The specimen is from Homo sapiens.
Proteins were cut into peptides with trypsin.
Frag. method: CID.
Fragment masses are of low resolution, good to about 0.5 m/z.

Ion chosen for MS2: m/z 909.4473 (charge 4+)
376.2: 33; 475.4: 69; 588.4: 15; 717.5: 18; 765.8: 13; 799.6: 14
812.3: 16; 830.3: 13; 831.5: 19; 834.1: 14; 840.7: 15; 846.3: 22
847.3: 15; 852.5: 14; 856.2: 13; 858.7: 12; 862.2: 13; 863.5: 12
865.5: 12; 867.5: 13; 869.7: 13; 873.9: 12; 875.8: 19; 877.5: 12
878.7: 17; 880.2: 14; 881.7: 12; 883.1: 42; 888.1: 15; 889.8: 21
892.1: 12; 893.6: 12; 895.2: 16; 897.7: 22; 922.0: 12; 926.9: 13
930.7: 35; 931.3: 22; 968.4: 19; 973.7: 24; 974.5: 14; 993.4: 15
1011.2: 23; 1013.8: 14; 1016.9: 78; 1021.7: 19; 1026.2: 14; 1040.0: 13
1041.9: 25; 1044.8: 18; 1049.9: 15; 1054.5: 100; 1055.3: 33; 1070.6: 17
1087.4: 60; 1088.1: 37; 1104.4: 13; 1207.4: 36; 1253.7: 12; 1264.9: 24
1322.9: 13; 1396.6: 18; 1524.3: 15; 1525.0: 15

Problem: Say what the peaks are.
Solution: 475.4 y(2); 1207.4 b(19)++; 376.2 y(1); 1264.9 b(20)++; 717.5 y(4); 1070.6 b(17)++; 588.4 y(3); 993.4 y(6); 1524.3 b(24)++; 926.9 b(15)++

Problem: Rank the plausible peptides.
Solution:
- [+229.1629]-VSPDLC[+57.0215]NEDGLTALHQC[+57.0215]C[+57.0215]IDNFEEIVK[+229.1629] (99%)

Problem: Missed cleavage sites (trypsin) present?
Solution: Missed cleavages: none.

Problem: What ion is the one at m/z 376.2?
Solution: The annotation at m/z 376.2 is y(1), which stands for the last residue (K), charge 1+.

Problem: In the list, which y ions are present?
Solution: y1, y2, y3, y4 and y6.